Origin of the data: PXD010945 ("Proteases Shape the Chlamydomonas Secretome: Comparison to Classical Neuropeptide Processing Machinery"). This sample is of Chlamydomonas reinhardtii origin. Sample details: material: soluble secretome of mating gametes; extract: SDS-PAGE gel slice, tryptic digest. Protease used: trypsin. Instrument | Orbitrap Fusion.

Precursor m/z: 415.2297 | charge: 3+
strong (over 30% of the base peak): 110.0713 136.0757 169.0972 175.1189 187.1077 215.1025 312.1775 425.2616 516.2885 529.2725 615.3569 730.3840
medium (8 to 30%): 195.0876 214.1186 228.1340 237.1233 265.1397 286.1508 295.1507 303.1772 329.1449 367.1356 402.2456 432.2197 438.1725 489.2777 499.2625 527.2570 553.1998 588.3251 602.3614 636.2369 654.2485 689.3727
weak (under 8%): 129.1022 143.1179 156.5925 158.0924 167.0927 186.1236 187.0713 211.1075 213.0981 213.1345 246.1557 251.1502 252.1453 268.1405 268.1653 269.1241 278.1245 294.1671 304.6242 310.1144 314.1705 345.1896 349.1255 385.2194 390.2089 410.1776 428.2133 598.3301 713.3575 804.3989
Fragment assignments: y1 (175.1189), y2 (303.1772), y3 (432.2197), b5 (529.2725), b5^2+ (265.1397), y1-NH3 (158.0924), y2-NH3 (286.1508)
Plausible peptides:
  TAERALAVEQR | high
Mods: none; Calculated monoisotopic mass: 1242.6680 Da; Error: -0.6 ppm; Bonds covered: 4 of 10; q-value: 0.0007; Protein: Protein kinase domain-containing protein (CHLRE_09g397586v5, A0A2K3DEP8); Residues: 100-110; Taxon: Chlamydomonas reinhardtii; Measured neutral mass: 1242.667 Da